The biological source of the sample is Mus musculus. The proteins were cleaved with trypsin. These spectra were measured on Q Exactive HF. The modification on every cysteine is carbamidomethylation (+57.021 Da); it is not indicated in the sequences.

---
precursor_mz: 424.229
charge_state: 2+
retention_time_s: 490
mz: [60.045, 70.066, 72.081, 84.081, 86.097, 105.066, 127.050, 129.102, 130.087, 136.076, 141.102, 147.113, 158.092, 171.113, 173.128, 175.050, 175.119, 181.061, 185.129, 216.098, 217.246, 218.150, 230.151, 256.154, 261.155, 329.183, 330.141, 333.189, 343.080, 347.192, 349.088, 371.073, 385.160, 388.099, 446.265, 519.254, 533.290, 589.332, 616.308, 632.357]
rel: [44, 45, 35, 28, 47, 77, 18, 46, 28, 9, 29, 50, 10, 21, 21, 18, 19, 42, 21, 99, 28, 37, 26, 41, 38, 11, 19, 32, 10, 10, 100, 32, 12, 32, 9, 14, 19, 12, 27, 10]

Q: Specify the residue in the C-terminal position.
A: K, that is, lysine.

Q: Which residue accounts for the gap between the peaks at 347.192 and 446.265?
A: A difference of 99.073 is observed; it matches valine (V), residue mass 99.068.

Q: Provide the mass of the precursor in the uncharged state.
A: 846.443 Da, found by subtracting 1.00728 from the m/z and multiplying the difference by 2.

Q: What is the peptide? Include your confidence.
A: SQVSVEAK
Probability: 0.99
Other possibilities: n/a

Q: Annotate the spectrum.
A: a1 (60.045), imm V (72.081), imm K-NH3 (84.081), y1-H2O (129.102), y1-NH3 (130.087), y1 (147.113), b2 (216.098), y2 (218.150), y3-H2O (329.183), y3 (347.192), y4 (446.265), y5 (533.290), y6 (632.357)

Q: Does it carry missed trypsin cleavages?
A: It has none.

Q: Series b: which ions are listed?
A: b2.

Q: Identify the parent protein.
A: Tenascin XB (Tnxb, A0A5F8MPH8), residues 1978 to 1985; number of other genes with the same peptide: 1.